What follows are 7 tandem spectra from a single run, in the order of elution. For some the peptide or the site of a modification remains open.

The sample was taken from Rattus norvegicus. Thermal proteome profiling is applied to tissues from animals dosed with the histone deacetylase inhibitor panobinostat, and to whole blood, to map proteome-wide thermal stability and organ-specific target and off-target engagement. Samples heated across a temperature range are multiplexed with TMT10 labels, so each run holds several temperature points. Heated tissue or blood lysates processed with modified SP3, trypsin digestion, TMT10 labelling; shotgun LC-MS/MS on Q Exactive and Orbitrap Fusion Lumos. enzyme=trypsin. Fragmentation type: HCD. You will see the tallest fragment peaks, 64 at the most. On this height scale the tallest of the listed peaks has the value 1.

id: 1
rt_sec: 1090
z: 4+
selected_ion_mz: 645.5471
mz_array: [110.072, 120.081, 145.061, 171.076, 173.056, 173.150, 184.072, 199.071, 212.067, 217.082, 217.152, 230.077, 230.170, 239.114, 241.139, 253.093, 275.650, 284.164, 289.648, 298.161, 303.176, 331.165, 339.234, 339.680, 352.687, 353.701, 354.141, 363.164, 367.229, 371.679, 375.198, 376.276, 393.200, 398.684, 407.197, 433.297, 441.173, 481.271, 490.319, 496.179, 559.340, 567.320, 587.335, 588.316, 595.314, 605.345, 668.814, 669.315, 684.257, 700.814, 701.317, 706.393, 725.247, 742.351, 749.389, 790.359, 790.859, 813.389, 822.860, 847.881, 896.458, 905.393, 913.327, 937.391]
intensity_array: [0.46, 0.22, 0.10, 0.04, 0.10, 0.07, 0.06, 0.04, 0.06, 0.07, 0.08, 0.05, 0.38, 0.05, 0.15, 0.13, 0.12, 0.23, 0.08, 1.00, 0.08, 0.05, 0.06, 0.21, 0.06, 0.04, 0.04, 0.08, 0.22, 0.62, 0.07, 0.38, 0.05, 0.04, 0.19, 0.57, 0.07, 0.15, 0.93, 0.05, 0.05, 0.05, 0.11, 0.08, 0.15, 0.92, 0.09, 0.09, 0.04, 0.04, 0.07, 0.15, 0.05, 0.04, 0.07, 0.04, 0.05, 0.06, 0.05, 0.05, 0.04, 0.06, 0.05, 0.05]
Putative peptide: [TMT6plex]-HNNM[Oxidation]AFSTHDQDNDTN[Deamidated]GGK[TMT6plex] picked at isotope +1, fairly confident, 90%
Peaks accounted for:
298.161: b3^2
490.319: y3
605.345: y4
371.679: b4^2
433.297: y2
110.072: Imm-H
230.170: intact tag
376.276: y1
367.229: b1
120.081: Imm-F
407.197: b5^2
595.314: b3
706.393: y5
481.271: b2
241.139: b2^2
253.093: internal HD
587.335: y4-H2O
173.056: internal N[Deamidated]G
145.061: internal N[Deamidated]G-CO
363.164: b4-NH3^2
303.176: y4^2
217.152: y2^2
289.648: b3-NH3^2
588.316: y4-NH3
749.389: b5-CH4SO
441.173: internal STHD
701.317: b10^2 iso1
217.082: internal DT
339.234: a1
813.389: b5
496.179: internal HDQD
239.114: internal TH
230.077: internal DN
567.320: a3
199.071: internal DT-H2O
742.351: b4
354.141: internal THD
398.684: b5-NH3^2
353.701: y5^2
700.814: b10^2
896.458: b6-CH4SO

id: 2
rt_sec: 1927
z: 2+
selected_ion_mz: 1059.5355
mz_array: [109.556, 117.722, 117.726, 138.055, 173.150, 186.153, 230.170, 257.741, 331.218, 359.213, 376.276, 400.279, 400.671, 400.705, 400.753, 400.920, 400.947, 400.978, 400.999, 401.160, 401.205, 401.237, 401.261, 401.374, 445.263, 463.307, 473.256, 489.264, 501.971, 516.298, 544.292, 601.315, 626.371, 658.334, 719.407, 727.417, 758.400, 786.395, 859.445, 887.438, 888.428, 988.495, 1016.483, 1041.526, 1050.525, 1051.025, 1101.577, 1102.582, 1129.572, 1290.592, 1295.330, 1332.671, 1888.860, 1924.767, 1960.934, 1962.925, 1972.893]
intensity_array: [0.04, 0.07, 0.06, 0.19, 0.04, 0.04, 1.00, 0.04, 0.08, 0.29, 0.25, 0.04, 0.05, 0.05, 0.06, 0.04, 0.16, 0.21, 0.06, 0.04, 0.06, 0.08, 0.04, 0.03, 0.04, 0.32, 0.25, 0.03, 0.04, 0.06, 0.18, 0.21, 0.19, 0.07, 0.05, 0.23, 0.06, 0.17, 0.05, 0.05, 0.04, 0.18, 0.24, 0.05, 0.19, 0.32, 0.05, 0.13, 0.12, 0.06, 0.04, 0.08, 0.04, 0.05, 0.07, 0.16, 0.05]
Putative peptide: [TMT6plex]-ENAGGQTEIC[Carbamidomethyl]TTYSK[TMT6plex] picked at isotope +1, confident, 99%
Organism: Rattus norvegicus
Peaks accounted for:
230.170: intact tag
1051.025: prec-NH3^2 iso1
463.307: y2
359.213: b1
473.256: b2
376.276: y1
1016.483: b8
727.417: y4
601.315: b4
626.371: y3
1050.525: prec-NH3^2
988.495: y6
544.292: b3
786.395: b6
1102.582: y7 iso1
1129.572: b9
331.218: a1
658.334: b5
516.298: a3
758.400: a6
859.445: a7
1101.577: y7
887.438: b7
445.263: a2

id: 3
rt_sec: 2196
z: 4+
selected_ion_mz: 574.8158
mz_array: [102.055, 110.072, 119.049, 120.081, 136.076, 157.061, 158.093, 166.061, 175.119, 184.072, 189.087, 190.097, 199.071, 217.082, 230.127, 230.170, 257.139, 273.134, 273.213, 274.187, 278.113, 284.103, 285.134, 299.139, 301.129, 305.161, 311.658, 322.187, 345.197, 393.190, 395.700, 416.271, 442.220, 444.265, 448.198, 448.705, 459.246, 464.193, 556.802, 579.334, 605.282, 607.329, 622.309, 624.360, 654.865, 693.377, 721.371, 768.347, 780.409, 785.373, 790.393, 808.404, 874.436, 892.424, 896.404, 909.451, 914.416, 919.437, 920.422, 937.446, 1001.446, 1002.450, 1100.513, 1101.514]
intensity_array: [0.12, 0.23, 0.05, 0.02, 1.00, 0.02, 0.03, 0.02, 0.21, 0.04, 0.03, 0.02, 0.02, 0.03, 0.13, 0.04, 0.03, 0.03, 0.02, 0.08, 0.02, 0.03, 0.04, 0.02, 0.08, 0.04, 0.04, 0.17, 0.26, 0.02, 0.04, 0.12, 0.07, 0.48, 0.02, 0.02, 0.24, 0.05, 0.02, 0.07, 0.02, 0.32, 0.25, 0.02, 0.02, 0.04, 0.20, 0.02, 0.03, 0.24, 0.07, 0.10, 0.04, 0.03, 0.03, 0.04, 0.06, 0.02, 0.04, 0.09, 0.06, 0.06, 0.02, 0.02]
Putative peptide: [TMT6plex]-ETLEDGLPVHDGK[TMT6plex]GDVR picked at isotope +1, leaning, 65%
Peaks accounted for:
110.072: Imm-H
175.119: y1
102.055: Imm-E
274.187: y2
230.170: intact tag
874.436: b6
158.093: y1-NH3
654.865: y10^2
556.802: y8^2

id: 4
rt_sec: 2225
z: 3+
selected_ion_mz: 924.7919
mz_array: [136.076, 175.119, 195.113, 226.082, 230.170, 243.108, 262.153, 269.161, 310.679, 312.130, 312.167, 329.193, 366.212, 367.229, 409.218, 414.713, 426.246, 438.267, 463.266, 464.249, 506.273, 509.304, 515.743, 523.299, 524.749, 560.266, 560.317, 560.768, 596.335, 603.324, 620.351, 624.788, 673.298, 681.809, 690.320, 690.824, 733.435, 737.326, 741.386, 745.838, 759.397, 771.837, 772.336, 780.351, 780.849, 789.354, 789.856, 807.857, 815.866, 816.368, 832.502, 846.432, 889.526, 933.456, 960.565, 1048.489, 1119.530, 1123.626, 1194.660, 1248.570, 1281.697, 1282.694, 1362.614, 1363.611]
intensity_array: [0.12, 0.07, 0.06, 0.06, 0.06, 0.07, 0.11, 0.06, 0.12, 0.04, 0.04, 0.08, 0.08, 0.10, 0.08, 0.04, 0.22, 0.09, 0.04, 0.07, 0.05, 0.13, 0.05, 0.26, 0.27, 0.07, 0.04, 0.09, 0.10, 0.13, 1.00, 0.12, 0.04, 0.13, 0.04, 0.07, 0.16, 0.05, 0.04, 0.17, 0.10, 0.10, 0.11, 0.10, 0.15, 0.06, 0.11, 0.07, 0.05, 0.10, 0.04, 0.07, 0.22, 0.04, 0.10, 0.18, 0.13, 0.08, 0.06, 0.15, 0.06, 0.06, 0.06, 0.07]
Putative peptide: [TMT6plex]-HAASYSSDAENQSAYAGVIPPPPGR picked at isotope +1, confident, 99%
Peaks accounted for:
620.351: y6
524.749: b8^2
523.299: y5
426.246: y4
889.526: y9
1048.489: b8
745.838: b12^2
733.435: y7
780.849: b13-NH3^2
1248.570: b10
681.809: b11^2
509.304: b3
1119.530: b9
603.324: y6-NH3
310.679: y6^2
624.788: b10^2
136.076: Imm-Y
789.856: b13^2 iso1
262.153: y5^2
816.368: b14-H2O^2 iso1
759.397: b5
367.229: b1
596.335: b4
780.351: b13-H2O^2
960.565: y10
438.267: b2
560.768: b9^2 iso1
409.218: y4-NH3
329.193: y3
1123.626: y11
846.432: b6
560.266: b9^2
1363.611: b11 iso1
175.119: y1
243.108: internal NQ
1282.694: y13 iso1
789.354: b13^2
195.113: internal PP
1194.660: y12
1281.697: y13
1362.614: b11
230.170: intact tag
815.866: b14-H2O^2
506.273: y5-NH3
515.743: b8-H2O^2
737.326: b12-NH3^2
673.298: b11-NH3^2
414.713: b6-H2O^2
832.502: y8
741.386: b5-H2O
933.456: b7
312.167: y3-NH3

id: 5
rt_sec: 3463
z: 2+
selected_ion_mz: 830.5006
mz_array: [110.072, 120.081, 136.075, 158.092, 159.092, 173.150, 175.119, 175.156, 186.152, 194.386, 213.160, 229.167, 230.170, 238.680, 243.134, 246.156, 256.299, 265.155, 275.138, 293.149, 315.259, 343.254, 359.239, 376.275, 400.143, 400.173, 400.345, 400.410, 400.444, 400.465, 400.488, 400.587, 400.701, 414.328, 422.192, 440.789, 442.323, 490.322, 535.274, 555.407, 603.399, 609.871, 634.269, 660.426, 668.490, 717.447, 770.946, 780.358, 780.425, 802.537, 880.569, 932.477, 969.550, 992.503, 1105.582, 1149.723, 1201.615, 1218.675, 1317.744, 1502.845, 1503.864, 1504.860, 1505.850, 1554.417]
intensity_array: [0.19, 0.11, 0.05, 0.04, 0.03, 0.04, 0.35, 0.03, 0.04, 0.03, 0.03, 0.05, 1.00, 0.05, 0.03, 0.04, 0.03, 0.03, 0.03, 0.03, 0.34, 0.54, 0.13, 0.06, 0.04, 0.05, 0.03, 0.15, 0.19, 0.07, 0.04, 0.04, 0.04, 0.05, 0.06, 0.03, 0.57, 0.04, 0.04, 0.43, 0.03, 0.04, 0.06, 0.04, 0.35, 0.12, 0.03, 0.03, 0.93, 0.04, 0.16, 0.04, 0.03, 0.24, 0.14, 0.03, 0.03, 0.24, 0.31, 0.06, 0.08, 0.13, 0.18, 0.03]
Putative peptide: no peptide assigned

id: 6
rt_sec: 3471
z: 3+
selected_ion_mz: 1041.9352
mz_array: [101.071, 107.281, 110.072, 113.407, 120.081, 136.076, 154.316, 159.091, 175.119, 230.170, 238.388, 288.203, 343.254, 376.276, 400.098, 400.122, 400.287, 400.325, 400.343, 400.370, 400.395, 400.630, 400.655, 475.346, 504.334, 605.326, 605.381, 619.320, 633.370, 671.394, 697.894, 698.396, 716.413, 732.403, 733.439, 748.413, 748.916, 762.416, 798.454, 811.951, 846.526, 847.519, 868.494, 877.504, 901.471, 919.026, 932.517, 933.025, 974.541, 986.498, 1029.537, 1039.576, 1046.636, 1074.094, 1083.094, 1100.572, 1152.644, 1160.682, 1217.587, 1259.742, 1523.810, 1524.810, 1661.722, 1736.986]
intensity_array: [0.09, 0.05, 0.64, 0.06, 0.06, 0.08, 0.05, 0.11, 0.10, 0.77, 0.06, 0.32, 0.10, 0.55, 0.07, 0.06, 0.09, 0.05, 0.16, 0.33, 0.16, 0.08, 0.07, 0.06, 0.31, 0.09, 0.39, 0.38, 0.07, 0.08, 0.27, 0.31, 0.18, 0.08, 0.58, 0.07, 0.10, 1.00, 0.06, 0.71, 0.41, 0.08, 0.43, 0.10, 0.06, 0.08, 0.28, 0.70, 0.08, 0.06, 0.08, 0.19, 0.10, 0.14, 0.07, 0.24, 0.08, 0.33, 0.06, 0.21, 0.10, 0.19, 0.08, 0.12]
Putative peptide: [TMT6plex]-LSPRPTAAELEEVLQVNSLIQTQK[TMT6plex] picked at isotope +1, confident, 98%
Organism: Rattus norvegicus
Peaks accounted for:
762.416: b12^2
230.170: intact tag
811.951: b13^2
933.025: b15^2 iso1
733.439: y4
376.276: y1
868.494: b14^2
846.526: y5
605.381: y3
1160.682: y8
698.396: b11^2 iso1
504.334: y2
932.517: b15^2
697.894: b11^2
1259.742: y9
1524.810: b12 iso1
716.413: y4-NH3
343.254: b1
1523.810: b12
1046.636: y7
101.071: Imm-Q
1152.644: b9
633.370: b10^2

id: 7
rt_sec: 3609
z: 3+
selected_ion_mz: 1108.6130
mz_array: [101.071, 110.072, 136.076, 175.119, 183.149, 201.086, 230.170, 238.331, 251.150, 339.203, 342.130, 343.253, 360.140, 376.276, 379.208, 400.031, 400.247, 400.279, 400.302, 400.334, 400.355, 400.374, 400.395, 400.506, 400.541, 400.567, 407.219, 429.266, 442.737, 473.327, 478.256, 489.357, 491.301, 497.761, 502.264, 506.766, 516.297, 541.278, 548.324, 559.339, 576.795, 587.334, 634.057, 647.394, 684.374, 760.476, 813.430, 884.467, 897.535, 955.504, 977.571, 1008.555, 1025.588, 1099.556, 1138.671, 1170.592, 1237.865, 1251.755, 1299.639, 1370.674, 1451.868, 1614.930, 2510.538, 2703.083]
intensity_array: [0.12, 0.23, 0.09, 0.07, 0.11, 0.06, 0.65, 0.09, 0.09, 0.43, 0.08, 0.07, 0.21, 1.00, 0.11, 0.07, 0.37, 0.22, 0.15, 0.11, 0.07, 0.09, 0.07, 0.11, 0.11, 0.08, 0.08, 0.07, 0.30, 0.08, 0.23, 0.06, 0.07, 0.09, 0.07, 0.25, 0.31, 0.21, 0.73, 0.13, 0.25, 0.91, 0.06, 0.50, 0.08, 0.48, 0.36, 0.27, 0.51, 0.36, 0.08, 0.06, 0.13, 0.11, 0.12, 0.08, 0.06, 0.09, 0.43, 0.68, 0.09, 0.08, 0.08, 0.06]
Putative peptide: [TMT6plex]-AGASAPEAAGSAEAPLQYSLLLQHLVGDK[TMT6plex] picked at isotope +1, fairly confident, 95%
Organism: Rattus norvegicus
Peaks accounted for:
376.276: y1
587.334: b5
548.324: y3
1370.674: b14
230.170: intact tag
897.535: y6
647.394: y4
760.476: y5
339.203: internal PLQ
1299.639: b13
955.504: b9
813.430: b7
516.297: b4
884.467: b8
110.072: Imm-H
1025.588: y7
559.339: a5
1138.671: y8
101.071: Imm-Q
1099.556: b11
379.208: internal LQH
1451.868: y11
1251.755: y9
251.150: internal HL
136.076: Imm-Y
1170.592: b12
1614.930: y12
429.266: b3
502.264: internal PLQY
491.301: y2
201.086: internal EA